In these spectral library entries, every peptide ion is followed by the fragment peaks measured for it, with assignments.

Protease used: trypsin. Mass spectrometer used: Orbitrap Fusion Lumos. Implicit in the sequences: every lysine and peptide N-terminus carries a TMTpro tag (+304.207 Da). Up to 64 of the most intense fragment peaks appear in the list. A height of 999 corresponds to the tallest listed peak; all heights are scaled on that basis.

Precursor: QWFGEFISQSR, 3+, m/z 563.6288
120.081	710	immonium F
159.091	421	immonium W
199.108	180	?
205.097	45	int FG
216.098	49	int SQ
226.812	138	?
226.828	268	?
227.102	447	?
230.170	67	?
233.164	59	?
244.112	62	?
245.124	71	y2-NH3
296.183	68	?
305.214	92	tag ion
310.179	48	?
326.171	91	?
334.139	101	int FGE
361.203	42	?
369.718	35	?
373.184	34	y3-NH3
390.208	98	y3
405.278	92	a1
432.272	61	?
433.273	999	b1
450.300	63	?
451.320	681	?
452.283	108	?
454.265	58	?
460.213	63	y4-NH3
477.241	832	y4
509.305	185	?
568.342	148	?
578.326	149	?
582.360	762	?
583.304	109	?
590.324	454	y5
591.361	241	a2
596.336	637	?
609.369	40	?
619.352	666	b2
637.363	91	?
677.487	35	?
681.429	367	?
737.393	493	y6
749.380	114	?
754.420	318	?
764.406	136	?
766.422	178	b3
767.387	98	?
782.415	521	?
792.462	69	?
810.475	135	?
823.441	172	b4
866.433	123	y7
880.470	112	?
905.446	45	y8-H2O
906.440	47	?
907.526	93	?
923.456	611	y8
952.484	283	b5
1008.510	127	?
1011.513	36	?
1070.523	53	y9
1099.556	51	b6
Confidence: 0.99